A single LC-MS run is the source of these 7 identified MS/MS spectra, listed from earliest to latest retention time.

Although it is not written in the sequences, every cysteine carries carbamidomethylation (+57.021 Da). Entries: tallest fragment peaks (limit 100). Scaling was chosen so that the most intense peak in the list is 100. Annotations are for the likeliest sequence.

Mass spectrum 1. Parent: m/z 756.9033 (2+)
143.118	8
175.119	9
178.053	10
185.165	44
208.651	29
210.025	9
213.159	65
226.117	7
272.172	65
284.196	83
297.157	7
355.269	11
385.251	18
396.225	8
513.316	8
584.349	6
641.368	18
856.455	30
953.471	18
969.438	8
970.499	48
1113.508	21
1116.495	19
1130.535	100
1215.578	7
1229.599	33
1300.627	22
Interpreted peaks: 175.119: y1, 272.172: y2, 385.251: y3, 513.316: y4, 584.349: y5, 641.368: y6, 856.455: y8, 970.499: y9, 1130.535: y10, 1229.599: y11, 1300.627: y12, 213.159: b2, 284.196: b3, 953.471: y9-NH3, 1113.508: y10-NH3, 185.165: a2
Best match: VLAVCNTNGAQIPR (high, 99%)
Modifications: only the fixed ones | Intensity explained: 83% | Backbone bonds with an ion: 11 of 13

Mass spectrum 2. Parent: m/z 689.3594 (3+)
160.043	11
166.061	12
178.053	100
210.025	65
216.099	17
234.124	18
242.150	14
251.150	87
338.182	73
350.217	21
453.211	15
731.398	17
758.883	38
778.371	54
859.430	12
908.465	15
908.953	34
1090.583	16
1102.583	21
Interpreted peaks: 338.182: y2, 453.211: y3, 778.371: y6, 1102.583: y9, 758.883: y13++, 908.465: y16++, 251.150: b2, 350.217: b3
Best match: LHVEAPSTEPVKPLDDYR (fairly high, 90%)
Modifications: none | Intensity explained: 50% | Backbone bonds with an ion: 7 of 17

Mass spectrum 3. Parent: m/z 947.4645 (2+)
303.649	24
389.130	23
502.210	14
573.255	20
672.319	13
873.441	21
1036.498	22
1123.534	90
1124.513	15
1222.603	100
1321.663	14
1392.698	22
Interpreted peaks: 873.441: y9, 1036.498: y10, 1123.534: y11, 1222.603: y12, 1321.663: y13, 1392.698: y14, 389.130: b4, 502.210: b5, 573.255: b6, 672.319: b7
Best match: SGEDIAVVSYTSGTTGPPR (fairly high, 90%)
Modifications: none | Intensity explained: 90% | Backbone bonds with an ion: 7 of 18

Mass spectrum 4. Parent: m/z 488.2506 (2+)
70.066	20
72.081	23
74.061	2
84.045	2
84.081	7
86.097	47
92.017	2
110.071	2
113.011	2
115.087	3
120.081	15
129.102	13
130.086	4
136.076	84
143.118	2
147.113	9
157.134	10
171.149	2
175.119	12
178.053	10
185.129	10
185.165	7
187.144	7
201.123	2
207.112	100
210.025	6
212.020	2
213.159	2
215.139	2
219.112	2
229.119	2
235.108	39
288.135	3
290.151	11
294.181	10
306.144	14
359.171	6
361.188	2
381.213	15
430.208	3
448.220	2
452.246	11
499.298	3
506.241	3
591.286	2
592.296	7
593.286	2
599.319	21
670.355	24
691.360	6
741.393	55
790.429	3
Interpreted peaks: 147.113: y1, 294.181: y2, 381.213: y3, 452.246: y4, 599.319: y5, 670.355: y6, 741.393: y7, 235.108: b2, 306.144: b3, 129.102: y1-H2O, 130.086: y1-NH3, 288.135: b3-H2O, 359.171: b4-H2O, 506.241: b5-H2O, 207.112: a2, 219.112: AF internal, 290.151: AAF internal, 361.188: AAFA internal, 84.081: Imm-K-NH3, 120.081: Imm-F, 136.076: Imm-Y
Best match: AYAAFASFK (high, 99%)
Modifications: none | Intensity explained: 68% | Backbone bonds with an ion: 7 of 8

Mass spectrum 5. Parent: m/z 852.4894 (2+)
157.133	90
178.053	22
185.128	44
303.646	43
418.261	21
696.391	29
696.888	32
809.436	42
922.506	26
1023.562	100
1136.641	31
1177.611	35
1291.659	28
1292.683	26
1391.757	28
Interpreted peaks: 418.261: y4, 809.436: y7, 922.506: y8, 1023.562: y9, 1136.641: y10, 1391.757: y13, 696.391: y13++, 185.128: b2, 157.133: a2, 696.888: y13++ isotope
Best match: AIAGPGTITLYEVGTIK (fairly high, 90%)
Modifications: none | Intensity explained: 74% | Backbone bonds with an ion: 7 of 16

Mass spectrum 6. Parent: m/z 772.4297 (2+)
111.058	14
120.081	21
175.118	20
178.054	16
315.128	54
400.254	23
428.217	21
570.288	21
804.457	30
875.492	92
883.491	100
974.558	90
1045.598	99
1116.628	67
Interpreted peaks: 175.118: y1, 804.457: y8, 875.492: y9, 974.558: y10, 1045.598: y11, 1116.628: y12, 315.128: b3, 428.217: b4, 570.288: b6
Best match: ADQLAAVASGLTSLAR (fairly high, 90%)
Modifications: none | Intensity explained: 74% | Backbone bonds with an ion: 7 of 15

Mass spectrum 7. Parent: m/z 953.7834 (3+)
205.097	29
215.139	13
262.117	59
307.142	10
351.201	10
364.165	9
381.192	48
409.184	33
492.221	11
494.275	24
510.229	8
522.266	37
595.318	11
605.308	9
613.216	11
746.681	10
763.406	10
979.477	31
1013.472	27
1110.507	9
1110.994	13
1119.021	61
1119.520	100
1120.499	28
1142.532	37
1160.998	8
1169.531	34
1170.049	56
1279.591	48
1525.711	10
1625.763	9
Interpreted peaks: 351.201: y3, 763.406: y7, 979.477: y9, 1142.532: y10, 1279.591: y11, 1525.711: y13, 1119.021: y21++, 205.097: b2, 262.117: b3, 409.184: b4, 522.266: b5, 1120.499: b12, 1169.531: b22++, 1110.507: y21-NH3++, 605.308: b6-H2O, 1160.998: b22-NH3++, 381.192: a4, 494.275: a5, 215.139: IT internal, 1119.520: y21++ isotope
Best match: GFGFITPDNGGGDVFVHYSEIQGNGFK (fairly high, 90%)
Modifications: none | Intensity explained: 78% | Backbone bonds with an ion: 13 of 26

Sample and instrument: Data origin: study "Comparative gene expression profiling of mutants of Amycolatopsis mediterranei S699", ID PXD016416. The sample material stems from Amycolatopsis mediterranei S699. The sample: material: cells. Enzyme used for proteolysis: trypsin. Instrument = Q Exactive.